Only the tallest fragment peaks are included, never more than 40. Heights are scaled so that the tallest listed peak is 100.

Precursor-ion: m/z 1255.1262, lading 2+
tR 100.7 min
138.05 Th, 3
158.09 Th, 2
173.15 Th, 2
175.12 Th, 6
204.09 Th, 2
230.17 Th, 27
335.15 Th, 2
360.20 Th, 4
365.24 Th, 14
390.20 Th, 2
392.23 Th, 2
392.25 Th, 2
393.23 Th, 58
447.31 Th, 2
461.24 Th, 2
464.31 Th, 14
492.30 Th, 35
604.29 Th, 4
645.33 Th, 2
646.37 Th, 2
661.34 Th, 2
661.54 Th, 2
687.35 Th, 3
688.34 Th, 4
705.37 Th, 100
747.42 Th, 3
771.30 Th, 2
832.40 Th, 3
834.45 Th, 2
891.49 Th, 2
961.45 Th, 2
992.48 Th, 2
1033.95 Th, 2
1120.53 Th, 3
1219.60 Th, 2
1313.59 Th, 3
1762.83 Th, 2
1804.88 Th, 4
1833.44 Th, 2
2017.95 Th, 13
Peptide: (+229.16)-YVPGTSGPSNTVQTADPFTGAGR (confident, 99%)
Precursor mass error: -2.8 ppm | Matched intensity: 88% | Backbone bonds with an ion: 12 of 22 | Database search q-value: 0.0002 | Precursor neutral mass: 2508.238 Da | Order not fixed by the main ion series: P3-G4, G7-T11, T14-D16, P17-F18, G20-G22
Fragment annotation: y(1)-NH3 at 158.09, y(1) at 175.12, intact tag at 230.17, y(4) at 360.20, a(1) at 365.24, b(1) at 393.23, y(5) at 461.24, a(2) at 464.31, b(2) at 492.30, b(4) at 646.37, y(7)-H2O at 687.35, y(7)-NH3 at 688.34, y(7) at 705.37, b(5) at 747.42, b(6) at 834.45, y(10) at 992.48, y(11) at 1120.53, y(12) at 1219.60, y(18) at 1762.83, b(16) at 1804.88, y(21) at 2017.95

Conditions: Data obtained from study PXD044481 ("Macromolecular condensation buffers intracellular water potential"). The sample is from Mus musculus. Recorded for this sample: material: primary lung fibroblasts; tmt channels: control, hypoosmotic, hyperosmotic, low temperature, high temperature (duplicates) mixed in one run. Protease for the digest: trypsin. For these measurements the instrument was Q Exactive and fragmentation was done by HCD.